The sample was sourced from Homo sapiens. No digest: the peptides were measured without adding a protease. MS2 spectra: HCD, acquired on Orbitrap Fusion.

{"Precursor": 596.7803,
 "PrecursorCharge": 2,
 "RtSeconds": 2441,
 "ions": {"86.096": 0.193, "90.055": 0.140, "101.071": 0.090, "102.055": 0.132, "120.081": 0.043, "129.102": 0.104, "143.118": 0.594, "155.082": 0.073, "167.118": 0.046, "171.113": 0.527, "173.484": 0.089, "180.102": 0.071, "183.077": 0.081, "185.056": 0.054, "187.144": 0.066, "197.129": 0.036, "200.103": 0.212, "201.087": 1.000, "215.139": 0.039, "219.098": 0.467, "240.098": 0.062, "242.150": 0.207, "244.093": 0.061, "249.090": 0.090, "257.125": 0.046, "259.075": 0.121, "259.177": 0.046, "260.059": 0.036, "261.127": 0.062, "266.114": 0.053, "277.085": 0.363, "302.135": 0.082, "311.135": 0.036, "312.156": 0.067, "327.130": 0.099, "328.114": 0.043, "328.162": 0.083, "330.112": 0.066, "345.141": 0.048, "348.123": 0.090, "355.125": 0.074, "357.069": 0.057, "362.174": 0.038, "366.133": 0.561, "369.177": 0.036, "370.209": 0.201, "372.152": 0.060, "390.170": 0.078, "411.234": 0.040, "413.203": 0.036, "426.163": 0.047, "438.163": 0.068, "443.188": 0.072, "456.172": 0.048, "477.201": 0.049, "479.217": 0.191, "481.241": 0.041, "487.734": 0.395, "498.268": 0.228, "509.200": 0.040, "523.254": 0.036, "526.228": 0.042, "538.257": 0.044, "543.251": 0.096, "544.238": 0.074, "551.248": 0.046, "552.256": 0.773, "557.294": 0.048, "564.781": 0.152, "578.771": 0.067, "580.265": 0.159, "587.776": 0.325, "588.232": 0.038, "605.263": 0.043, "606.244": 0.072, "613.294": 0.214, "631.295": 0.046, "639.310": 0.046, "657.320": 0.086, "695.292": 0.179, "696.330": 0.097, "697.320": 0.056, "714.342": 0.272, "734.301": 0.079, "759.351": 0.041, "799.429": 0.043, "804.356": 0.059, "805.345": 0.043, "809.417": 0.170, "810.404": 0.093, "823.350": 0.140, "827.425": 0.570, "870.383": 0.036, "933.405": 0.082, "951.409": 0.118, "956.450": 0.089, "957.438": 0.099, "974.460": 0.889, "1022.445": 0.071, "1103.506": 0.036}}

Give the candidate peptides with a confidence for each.
AVAQQDTLM[Oxidation]EA (confidence 99%)

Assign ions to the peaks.
L/I immonium 86.096; y1 90.055; Q immonium 101.071; E immonium 102.055; a2 143.118; b2 171.113; internal-TL-CO 187.144; internal-TL-H2O 197.129; internal-AQ 200.103; y2-H2O 201.087; internal-TL 215.139; y2 219.098; b3 242.150; internal-QD 244.093; internal-M[Oxidation]E-CO 249.090; internal-QQ 257.125; internal-M[Oxidation]E-H2O 259.075; internal-LM[Oxidation] 261.127; internal-M[Oxidation]E 277.085; y3-CH4SO 302.135; internal-QDT-H2O 327.130; internal-AQQ 328.162; internal-QDT 345.141; y3-H2O 348.123; internal-TLM[Oxidation] 362.174; y3 366.133; b4 370.209; internal-QQD 372.152; internal-LM[Oxidation]E 390.170; internal-AQQD 443.188; internal-DTLM[Oxidation] 477.201; y4 479.217; b5-NH3 481.241; b5 498.268; prec-CH4SO(2+) 564.781; y5 580.265; prec-H2O(2+) 587.776; b6 613.294; y6-CH4SO 631.295; y6 695.292; b7-H2O 696.330; b7-NH3 697.320; b7 714.342; y7-CH4SO 759.351; a8 799.429; y7-H2O 805.345; b8-H2O 809.417; b8-NH3 810.404; y7 823.350; b8 827.425; y8-H2O 933.405; y8 951.409; b9-H2O 956.450; b9-NH3 957.438; b9 974.460; y9 1022.445; b10 1103.506

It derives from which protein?
Rho guanine nucleotide exchange factor 2 (ARHGEF2, Q92974), residues 755 to 765.

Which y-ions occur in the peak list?
y1, y2, y3, y4, y5, y6, y7, y8 and y9.

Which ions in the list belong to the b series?
b2, b3, b4, b5, b6, b7, b8, b9 and b10.